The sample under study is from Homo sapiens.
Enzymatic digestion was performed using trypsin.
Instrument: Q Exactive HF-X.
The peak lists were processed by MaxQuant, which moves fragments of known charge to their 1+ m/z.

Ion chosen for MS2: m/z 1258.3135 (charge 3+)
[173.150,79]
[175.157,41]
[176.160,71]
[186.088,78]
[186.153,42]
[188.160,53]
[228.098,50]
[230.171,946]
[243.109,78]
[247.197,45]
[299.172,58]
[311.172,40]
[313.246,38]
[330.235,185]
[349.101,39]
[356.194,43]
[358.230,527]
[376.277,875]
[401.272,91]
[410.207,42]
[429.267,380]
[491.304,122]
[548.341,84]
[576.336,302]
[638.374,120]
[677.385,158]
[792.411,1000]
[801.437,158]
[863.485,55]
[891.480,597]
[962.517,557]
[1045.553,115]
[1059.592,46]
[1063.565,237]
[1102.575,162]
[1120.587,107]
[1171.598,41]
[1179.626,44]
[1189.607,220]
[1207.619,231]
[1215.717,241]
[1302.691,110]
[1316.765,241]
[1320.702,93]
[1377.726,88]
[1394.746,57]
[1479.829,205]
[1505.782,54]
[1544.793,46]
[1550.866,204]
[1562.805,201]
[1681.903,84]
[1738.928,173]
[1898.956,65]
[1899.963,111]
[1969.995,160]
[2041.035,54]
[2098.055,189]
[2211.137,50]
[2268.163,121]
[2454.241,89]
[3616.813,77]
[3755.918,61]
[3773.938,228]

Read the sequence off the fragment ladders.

Taking the precursor at m/z 1258.3135 with its charge of 3+, we get a neutral mass of 3771.919 Da.

y series | from C-terminus | start H2O + H+ (19.018):
y1 376.277: +357.259 = K(+229.16)
y2 491.304: +115.027 = D
y3 638.374: +147.070 = F
y4 801.437: +163.063 = Y
y6 1215.717: +414.280 = tentatively G + K(+229.16), order unknown
y7 1316.765: +101.048 = T
y8 1479.829: +163.064 = Y
y9 1550.866: +71.037 = A
y10 1681.903: +131.037 = M
y11 1738.928: +57.025 = G
y12 1898.956: +160.028 = C(+57.02)
y13 1969.995: +71.039 = A
y14 2041.035: +71.040 = A
y15 2098.055: +57.020 = G
y16 2211.137: +113.082 = L/I
y17 2268.163: +57.026 = G
The whole peptide (MH+) lies 1504.76 above the last y ion, matching an unresolved gap

Stepping through the b ions from the N-terminus, beginning from a proton (1.007):
b1 358.230: +357.223 = Q with the terminal +229.16
b2 429.267: +71.037 = A
b3 576.336: +147.069 = F
b4 677.385: +101.049 = T
b5 792.411: +115.026 = D
b6 891.480: +99.069 = V
b7 962.517: +71.037 = A
b8 1063.565: +101.048 = T
b9 1120.587: +57.022 = G
b10 1207.619: +87.032 = S
b11 1320.702: +113.083 = L/I
b12 1377.726: +57.024 = G
b13 1505.782: +128.056 = Q
b14 1562.805: +57.023 = G

Result: (+229.16)-QAFTDVATGSLGQGLGAAC(+57.02)GMAYT[414.280]YFDK(+229.16), incomplete where a mass is shown. Mass does not tell L from I, so L stands for either.

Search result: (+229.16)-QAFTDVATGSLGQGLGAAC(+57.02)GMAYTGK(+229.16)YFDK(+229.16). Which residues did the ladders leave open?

GK(+229.16) accounts for the 414.280 gap (calc. 414.279).
The peptide's calculated mass is 3771.921 Da.

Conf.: confident
Ion assignments: 376.277: y1; 491.304: y2; 638.374: y3; 801.437: y4; 1215.717: y6; 1316.765: y7; 1479.829: y8; 1550.866: y9; 1681.903: y10; 1738.928: y11; 1898.956: y12; 1969.995: y13; 2041.035: y14; 2098.055: y15; 2211.137: y16; 2268.163: y17; 358.230: b1; 429.267: b2; 576.336: b3; 677.385: b4; 792.411: b5; 891.480: b6; 962.517: b7; 1063.565: b8; 1120.587: b9; 1207.619: b10; 1320.702: b11; 1377.726: b12; 1505.782: b13; 1562.805: b14; 1045.553: b8-H2O; 1102.575: b9-H2O; 1189.607: b10-H2O; 1302.691: b11-H2O; 1544.793: b14-H2O; 330.235: a1; 401.272: a2; 548.341: a3; 863.485: a6; 1179.626: a10; 186.088: int(GQ); 243.109: int(GQG); 299.172: int(LGQ); 349.101: int(C(+57.02)GM); 356.194: int(LGQG); 230.171: intact tag; 1899.963: y12 M+1